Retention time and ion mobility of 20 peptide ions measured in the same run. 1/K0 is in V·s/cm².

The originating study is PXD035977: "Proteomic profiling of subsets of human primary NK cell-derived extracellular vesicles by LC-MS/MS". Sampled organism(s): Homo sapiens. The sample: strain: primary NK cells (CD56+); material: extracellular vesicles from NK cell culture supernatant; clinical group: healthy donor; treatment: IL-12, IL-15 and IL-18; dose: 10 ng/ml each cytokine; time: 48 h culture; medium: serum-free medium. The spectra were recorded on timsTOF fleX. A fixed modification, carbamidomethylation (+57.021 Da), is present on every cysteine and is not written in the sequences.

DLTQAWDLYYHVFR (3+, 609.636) RT 53.1 min; 1/K0 = 0.853
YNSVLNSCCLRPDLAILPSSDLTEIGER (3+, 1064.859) RT 47.6 min; 1/K0 = 1.140
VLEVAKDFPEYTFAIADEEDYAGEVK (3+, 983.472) RT 47.9 min; 1/K0 = 1.033
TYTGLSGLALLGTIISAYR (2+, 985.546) RT 62.3 min; 1/K0 = 1.202
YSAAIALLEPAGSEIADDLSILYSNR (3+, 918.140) RT 61.5 min; 1/K0 = 1.108
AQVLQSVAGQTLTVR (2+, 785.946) RT 27.6 min; 1/K0 = 1.078
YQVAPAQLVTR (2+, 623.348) RT 22.4 min; 1/K0 = 0.931
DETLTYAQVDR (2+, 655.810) RT 19.8 min; 1/K0 = 0.929
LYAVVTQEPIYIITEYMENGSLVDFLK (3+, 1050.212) RT 65.3 min; 1/K0 = 1.193
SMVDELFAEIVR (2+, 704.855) RT 56.6 min; 1/K0 = 0.975
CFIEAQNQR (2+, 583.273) RT 11.9 min; 1/K0 = 0.901
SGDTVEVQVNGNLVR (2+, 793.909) RT 23.8 min; 1/K0 = 1.018
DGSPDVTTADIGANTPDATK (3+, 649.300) RT 22.2 min; 1/K0 = 0.897
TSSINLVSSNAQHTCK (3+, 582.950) RT 11.6 min; 1/K0 = 0.879
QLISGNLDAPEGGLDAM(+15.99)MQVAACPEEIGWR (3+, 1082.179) RT 51.5 min; 1/K0 = 1.114
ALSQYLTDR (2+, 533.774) RT 19.9 min; 1/K0 = 0.870
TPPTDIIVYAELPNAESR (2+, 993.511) RT 40.2 min; 1/K0 = 1.159
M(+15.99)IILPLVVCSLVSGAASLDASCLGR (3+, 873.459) RT 63.5 min; 1/K0 = 1.126
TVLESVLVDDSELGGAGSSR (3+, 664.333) RT 38.6 min; 1/K0 = 0.934
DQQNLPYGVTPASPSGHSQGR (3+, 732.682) RT 18.3 min; 1/K0 = 0.900